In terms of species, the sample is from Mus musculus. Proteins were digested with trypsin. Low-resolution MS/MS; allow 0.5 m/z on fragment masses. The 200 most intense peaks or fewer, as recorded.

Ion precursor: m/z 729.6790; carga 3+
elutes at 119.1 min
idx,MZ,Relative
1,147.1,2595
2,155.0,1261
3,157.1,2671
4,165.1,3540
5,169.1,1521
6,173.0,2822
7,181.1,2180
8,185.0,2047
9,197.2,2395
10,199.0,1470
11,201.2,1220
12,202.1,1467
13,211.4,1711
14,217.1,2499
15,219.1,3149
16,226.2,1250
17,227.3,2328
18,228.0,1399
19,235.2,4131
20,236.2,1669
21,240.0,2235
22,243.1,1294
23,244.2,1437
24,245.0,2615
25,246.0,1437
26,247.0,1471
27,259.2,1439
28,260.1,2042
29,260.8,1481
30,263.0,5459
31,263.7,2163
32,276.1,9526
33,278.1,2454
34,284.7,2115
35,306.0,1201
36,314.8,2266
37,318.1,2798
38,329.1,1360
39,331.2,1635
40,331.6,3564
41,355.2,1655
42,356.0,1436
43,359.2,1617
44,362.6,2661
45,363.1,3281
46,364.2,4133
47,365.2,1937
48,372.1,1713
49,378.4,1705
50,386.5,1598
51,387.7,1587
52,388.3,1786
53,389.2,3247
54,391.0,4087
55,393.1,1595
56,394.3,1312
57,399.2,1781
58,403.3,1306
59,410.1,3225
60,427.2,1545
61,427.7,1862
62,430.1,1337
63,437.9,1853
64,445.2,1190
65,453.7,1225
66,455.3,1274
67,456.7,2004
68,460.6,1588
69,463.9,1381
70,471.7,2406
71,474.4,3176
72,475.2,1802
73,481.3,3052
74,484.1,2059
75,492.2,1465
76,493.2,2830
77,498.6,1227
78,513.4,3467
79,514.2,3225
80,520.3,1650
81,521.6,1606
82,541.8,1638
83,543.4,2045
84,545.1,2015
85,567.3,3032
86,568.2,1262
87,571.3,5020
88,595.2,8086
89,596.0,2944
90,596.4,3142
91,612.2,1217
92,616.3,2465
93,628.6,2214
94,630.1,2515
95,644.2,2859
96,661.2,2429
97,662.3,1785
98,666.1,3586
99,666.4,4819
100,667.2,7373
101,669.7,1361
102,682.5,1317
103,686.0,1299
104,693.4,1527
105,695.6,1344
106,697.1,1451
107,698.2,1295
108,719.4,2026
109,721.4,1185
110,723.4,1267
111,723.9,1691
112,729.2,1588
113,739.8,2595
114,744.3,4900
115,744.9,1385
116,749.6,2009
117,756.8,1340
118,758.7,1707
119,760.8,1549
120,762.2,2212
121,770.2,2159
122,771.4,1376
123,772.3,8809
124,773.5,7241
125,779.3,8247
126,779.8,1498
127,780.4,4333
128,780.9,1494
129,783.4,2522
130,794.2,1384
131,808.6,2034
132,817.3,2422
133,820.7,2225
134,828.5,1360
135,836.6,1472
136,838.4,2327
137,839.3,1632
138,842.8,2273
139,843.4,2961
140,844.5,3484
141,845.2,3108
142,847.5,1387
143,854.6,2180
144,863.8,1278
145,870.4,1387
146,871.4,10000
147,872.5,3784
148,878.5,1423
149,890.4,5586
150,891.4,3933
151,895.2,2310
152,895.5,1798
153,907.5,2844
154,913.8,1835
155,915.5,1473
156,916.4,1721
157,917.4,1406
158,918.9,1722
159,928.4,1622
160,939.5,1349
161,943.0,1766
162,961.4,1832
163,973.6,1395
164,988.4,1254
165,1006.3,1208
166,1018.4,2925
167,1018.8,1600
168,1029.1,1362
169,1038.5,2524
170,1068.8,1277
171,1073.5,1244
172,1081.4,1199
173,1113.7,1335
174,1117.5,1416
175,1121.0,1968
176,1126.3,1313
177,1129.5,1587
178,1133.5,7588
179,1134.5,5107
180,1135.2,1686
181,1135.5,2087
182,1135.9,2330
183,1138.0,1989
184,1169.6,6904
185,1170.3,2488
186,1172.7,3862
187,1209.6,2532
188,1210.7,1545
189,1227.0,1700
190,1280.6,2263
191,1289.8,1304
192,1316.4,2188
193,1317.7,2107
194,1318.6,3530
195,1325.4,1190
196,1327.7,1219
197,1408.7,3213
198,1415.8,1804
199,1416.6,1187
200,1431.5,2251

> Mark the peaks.
147.1 y1 +K, 278.1 y2 +M, 393.1 y3 +D, 595.2 y5 +SD, 666.4 y6 +A, 779.3 y7 +L, 1169.6 y10 +DFQ, 399.2 b3 +IRE, 513.4 b4 +N, 871.4 b7 +MQV, 1018.4 b8 +F, 1133.5 b9 +D, 567.3 b9++, 1280.6 b10 +F, 1408.7 b11 +Q, 260.1 y2-H2O, 772.3 b6 or y13++, 872.5 b7 iso1, 1134.5 b9 iso1

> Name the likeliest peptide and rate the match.
1. IRENMQVFDFQLASDDMK (near certain)

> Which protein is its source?
Aldo-keto reductase family 1 member C18 (Akr1c18, Q8K023), residues 277 to 294.

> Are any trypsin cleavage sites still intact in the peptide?
Total missed: 1 (after R2).

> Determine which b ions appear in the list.
b3, b4, b7, b8, b9, b10 and b11.